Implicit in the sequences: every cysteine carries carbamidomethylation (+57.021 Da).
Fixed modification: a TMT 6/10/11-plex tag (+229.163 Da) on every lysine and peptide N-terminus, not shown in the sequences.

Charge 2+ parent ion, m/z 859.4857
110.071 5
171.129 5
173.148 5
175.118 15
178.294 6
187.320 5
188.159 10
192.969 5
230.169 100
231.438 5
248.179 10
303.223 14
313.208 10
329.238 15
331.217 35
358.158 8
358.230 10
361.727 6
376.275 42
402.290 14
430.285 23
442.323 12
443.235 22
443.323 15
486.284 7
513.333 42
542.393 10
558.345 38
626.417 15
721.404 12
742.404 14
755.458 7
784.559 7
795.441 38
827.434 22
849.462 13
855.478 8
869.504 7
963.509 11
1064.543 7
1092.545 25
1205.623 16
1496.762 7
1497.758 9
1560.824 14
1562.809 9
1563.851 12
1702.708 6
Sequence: TVQYQNELHK
Certainty: high, 99%
Calculated monoisotopic mass: 1716.9565 Da
Intensity explained: 56%
Bond coverage: 9 of 9
Residues the ladder does not order: none
Labelled peaks:
110.071 5 imm. H
171.129 5 unknown
173.148 5 unknown
175.118 15 unknown
178.294 6 unknown
187.320 5 unknown
188.159 10 unknown
192.969 5 unknown
230.169 100 cleaved tag
231.438 5 unknown
248.179 10 unknown
303.223 14 a1
313.208 10 unknown
329.238 15 unknown
331.217 35 b1
358.158 8 unknown
358.230 10 unknown
361.727 6 unknown
376.275 42 y1
402.290 14 a2
430.285 23 b2
442.323 12 unknown
443.235 22 unknown
443.323 15 unknown
486.284 7 unknown
513.333 42 y2
542.393 10 unknown
558.345 38 b3
626.417 15 y3
721.404 12 b4
742.404 14 unknown
755.458 7 y4
784.559 7 unknown
795.441 38 unknown
827.434 22 unknown
849.462 13 b5
855.478 8 unknown
869.504 7 y5
963.509 11 b6
1064.543 7 unknown
1092.545 25 b7
1205.623 16 b8
1496.762 7 unknown
1497.758 9 unknown
1560.824 14 unknown
1562.809 9 unknown
1563.851 12 unknown
1702.708 6 unknown

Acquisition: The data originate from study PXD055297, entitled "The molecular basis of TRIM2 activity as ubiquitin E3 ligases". Species listed for the study: Homo sapiens and Mus musculus. Sample conditions: method: TMT isobaric labelling, high pH reversed-phase fractionation, nanoLC-MS/MS DDA; fraction: fraction 11. The enzyme used for digestion was trypsin. The technique used to fragment the peptides was HCD.